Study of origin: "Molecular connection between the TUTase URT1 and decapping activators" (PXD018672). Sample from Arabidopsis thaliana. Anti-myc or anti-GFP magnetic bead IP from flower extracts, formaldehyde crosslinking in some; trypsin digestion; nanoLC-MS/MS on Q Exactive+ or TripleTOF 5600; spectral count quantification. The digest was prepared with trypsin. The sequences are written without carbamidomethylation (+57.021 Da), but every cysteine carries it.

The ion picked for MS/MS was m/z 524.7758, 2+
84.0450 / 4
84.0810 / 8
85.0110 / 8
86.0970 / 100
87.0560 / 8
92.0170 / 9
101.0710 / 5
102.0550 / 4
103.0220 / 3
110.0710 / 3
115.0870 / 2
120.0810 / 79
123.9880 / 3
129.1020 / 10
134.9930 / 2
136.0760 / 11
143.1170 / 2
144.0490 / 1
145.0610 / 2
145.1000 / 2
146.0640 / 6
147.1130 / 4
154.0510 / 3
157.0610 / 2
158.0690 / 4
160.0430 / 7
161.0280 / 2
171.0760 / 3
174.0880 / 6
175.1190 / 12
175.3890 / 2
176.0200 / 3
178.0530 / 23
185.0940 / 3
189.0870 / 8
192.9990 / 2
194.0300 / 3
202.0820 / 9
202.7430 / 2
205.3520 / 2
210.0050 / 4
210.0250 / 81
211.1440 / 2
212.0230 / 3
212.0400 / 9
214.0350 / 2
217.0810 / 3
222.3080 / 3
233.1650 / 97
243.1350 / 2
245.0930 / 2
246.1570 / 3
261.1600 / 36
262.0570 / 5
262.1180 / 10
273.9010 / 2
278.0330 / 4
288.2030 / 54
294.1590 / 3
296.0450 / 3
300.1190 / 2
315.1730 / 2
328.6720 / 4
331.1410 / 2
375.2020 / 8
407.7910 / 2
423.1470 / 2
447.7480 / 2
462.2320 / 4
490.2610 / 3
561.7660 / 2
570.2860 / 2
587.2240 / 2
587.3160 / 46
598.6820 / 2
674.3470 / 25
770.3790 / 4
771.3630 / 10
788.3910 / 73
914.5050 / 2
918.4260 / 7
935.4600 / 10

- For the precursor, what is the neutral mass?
  1047.537 Da [(m/z − 1.00728) × 2].

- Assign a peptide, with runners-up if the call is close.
  LFNSPSDLR
Estimated confidence: 99%

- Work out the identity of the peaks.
    86.10 imm(L/I)
  87.06 imm(N)
  120.08 imm(F)
  174.09 int. NS-CO
  175.12 y1
  185.09 int. SP
  202.08 int. NS
  233.17 a2
  261.16 b2
  262.12 int. FN
  288.20 y2
  294.16 y5++
  300.12 int. PSD
  328.67 y6-H2O++
  375.20 b3
  462.23 b4
  490.26 y4
  570.29 y5-NH3
  587.32 y5
  674.35 y6
  770.38 y7-H2O
  771.36 y7-NH3
  788.39 y7
  918.43 y8-NH3
  935.46 y8

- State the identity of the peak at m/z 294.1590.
  The signal at m/z 294.1590 corresponds to y5++, namely the last 5 residues (PSDLR), charge 2+.

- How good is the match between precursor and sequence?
  Referenced to the computed m/z of 524.7747, the error is +2.0 ppm.

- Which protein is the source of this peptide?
  GDSL esterase/lipase EXL4 (EXL4, Q0WUV7), residues 95 to 103; number of other genes with the same peptide: 1.